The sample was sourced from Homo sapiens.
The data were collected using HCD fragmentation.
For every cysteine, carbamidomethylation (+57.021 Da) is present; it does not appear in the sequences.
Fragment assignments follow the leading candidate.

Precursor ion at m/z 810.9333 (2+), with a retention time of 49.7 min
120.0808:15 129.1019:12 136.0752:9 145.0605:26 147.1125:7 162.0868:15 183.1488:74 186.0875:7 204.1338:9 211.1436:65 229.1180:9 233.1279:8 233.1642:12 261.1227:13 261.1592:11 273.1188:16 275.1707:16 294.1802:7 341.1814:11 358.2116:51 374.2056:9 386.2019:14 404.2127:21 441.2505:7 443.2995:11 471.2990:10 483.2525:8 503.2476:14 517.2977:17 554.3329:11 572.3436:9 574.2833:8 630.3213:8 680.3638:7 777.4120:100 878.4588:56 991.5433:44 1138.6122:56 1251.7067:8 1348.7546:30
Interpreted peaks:
imm F	120.08
y1-H2O	129.10
imm Y	136.08
b2	145.06
y1	147.11
int(PL-CO)	183.15
int(GQ)	186.09
y2	204.13
int(PL)	211.14
int(PY-CO)	233.13
int(LF-CO)	233.16
int(PY)	261.12
int(LF)	261.16
b3	273.12
y3	275.17
int(PLF)	358.21
int(PYI)	374.21
y4-H2O	386.20
y4	404.21
int(PLFL)	471.30
b5	483.25
int(PYIE)	503.25
y5	517.30
int(PLFLT)	572.34
int(PYIEA)	574.28
b6	630.32
y6	680.36
y7	777.41
y8	878.46
y9	991.54
y10	1138.61
y11	1251.71
y12	1348.75
Ranking: {"SGQPLFLTPYIEAGK": "secure, 99%"}
PTMs: none; Chemical formula: C76H117N17O22; Precursor mass error: -2.4 ppm; Precursor neutral mass: 1619.852 Da